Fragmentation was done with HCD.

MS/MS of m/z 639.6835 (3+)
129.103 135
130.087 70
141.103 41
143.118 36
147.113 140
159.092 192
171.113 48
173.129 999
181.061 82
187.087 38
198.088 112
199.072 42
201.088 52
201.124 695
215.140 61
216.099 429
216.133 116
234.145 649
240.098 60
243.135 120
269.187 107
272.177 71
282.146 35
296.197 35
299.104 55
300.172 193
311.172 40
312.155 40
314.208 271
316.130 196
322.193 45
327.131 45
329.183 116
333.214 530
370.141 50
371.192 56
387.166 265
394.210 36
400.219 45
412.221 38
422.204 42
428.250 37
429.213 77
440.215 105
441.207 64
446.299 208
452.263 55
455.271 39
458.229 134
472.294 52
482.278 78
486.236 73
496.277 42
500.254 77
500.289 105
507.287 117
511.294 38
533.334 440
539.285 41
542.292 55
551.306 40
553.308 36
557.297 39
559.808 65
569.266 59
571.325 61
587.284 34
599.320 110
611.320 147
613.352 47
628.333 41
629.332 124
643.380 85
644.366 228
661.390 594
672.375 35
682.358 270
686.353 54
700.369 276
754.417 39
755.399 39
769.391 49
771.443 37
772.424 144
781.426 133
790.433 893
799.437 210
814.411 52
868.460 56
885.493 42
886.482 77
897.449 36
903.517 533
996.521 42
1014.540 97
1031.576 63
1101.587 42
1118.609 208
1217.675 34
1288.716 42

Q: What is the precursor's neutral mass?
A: Neutral mass: 1916.029 Da; formula: (m/z − 1.00728) × 3.

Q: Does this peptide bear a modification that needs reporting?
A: Modifications to report: none.

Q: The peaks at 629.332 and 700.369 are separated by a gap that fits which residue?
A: The interval measures 71.037 and matches alanine (A), residue mass 71.037.

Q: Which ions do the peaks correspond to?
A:
m/z 147.113: y1 +K
m/z 234.145: y2 +S
m/z 333.214: y3 +V
m/z 446.299: y4 +I
m/z 533.334: y5 +S
m/z 661.390: y6 +Q
m/z 790.433: y7 +E
m/z 903.517: y8 +L
m/z 452.263: y8^2+
m/z 1031.576: y9 +Q
m/z 1118.609: y10 +S
m/z 559.808: y10^2+
m/z 1217.675: y11 +V
m/z 1288.716: y12 +A
m/z 201.124: b2 +SL
m/z 314.208: b3 +L
m/z 500.289: b4 +W
m/z 629.332: b5 +E
m/z 700.369: b6 +A
m/z 799.437: b7 +V
m/z 129.103: y1-18
m/z 130.087: y1-17
m/z 216.133: y2-18
m/z 215.140: y4-17^2+
m/z 643.380: y6-18
m/z 644.366: y6-17
m/z 322.193: y6-18^2+
m/z 772.424: y7-18
m/z 507.287: y9-18^2+
m/z 1101.587: y10-17
m/z 296.197: b3-18
m/z 482.278: b4-18
m/z 611.320: b5-18
m/z 682.358: b6-18
m/z 781.426: b7-18
m/z 868.460: b8-18
m/z 996.521: b9-18
m/z 173.129: a2
m/z 472.294: a4
m/z 672.375: a6
m/z 771.443: a7
m/z 143.118: internal AV-28
m/z 171.113: internal AV
m/z 198.088: internal SQ-18
m/z 201.088: internal EA
m/z 216.099: internal SQ
m/z 243.135: internal LE
m/z 272.177: internal LW-28
m/z 300.172: internal LW
m/z 311.172: internal SQL-18
m/z 316.130: internal WE
m/z 329.183: internal SQL
m/z 371.192: internal QLE
m/z 387.166: internal WEA
m/z 428.250: internal VSQL
m/z 429.213: internal LWE
m/z 458.229: internal SQLE
m/z 486.236: internal WEAV
m/z 500.254: internal LWEA
m/z 159.092: imm W

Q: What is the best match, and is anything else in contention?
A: SLLWEAVSQLEQSIVSK (almost certain)